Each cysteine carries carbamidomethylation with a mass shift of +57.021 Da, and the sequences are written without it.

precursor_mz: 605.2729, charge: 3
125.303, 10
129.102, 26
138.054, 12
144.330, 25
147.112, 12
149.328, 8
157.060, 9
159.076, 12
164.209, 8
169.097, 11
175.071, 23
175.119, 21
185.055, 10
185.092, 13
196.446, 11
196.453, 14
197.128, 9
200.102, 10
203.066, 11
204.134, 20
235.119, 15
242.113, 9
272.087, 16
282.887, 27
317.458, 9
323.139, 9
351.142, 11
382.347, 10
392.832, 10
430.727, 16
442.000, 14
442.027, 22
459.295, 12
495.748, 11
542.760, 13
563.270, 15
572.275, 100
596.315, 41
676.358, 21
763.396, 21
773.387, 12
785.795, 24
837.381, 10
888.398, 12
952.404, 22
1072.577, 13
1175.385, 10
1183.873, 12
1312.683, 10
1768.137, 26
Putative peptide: DSSSTSSASSGPSAGGSTVGK
Estimated confidence: 90%
Elemental formula: C69H116N22O35 | Precursor error: -0.3 ppm | Bond coverage: 6 of 20 | Protein match: HECT domain containing 3 (HECTD3, A0A671WIB7) | Position in protein: 48-68 | Neutral mass: 1812.797 Da | Residues whose order the peaks leave open: D1-S2, S3-G11, A14-V19
Fragment assignments: 129.102: y1-H2O; 175.071: a2; 676.358: y8; 763.396: y9; 204.134: y2; 430.727: y10^2; 272.087: b3-H2O; 147.112: y1; 203.066: b2; 185.055: b2-H2O

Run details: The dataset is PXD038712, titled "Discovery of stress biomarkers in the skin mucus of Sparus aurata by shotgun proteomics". Taxon: Sparus aurata. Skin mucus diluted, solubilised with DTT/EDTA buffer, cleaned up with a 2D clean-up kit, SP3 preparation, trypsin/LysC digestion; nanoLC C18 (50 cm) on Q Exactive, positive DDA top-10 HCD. Sample details: material: skin mucus; treatment: hypoxia. The sample was digested using trypsin. These spectra were measured on Q Exactive.